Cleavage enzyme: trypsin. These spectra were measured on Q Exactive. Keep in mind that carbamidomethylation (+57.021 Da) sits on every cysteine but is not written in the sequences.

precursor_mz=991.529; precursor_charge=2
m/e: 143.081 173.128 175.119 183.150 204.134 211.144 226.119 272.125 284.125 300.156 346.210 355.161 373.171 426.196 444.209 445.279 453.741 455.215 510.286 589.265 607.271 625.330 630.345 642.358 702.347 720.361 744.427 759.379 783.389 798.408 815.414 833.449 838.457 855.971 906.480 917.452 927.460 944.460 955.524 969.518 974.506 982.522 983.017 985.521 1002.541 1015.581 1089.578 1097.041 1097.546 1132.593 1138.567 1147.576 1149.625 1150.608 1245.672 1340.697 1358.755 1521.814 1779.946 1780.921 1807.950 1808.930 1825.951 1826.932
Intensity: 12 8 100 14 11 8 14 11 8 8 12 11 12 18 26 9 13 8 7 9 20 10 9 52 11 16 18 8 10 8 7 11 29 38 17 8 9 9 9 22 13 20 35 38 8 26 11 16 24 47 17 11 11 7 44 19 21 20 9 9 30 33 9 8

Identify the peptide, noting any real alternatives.
AAETAYLLFFGRPQLER
Posterior probability: 0.99
Could also be: n/a

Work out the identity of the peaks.
175.12: y1, 642.36: y5, 1002.54: y8, 1149.63: y9, 855.97: y14 2+, 143.08: b2, 272.13: b3, 373.17: b4, 444.21: b5, 607.27: b6, 720.36: b7, 833.45: b8, 1340.70: b12, 1807.95: b16, 625.33: y5-NH3, 838.46: y7-NH3, 985.52: y8-NH3, 1132.59: y9-NH3, 1245.67: y10-NH3, 1358.76: y11-NH3, 1521.81: y12-NH3, 355.16: b4-H2O, 426.20: b5-H2O, 589.27: b6-H2O, 702.35: b7-H2O, 815.41: b8-H2O, 1779.95: a16, 982.52: prec-H2O 2+, 983.02: prec-NH3 2+, 226.12: internal-PQ

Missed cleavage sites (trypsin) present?
None were missed.

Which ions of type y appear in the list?
y1, y5, y8, y9 and y14.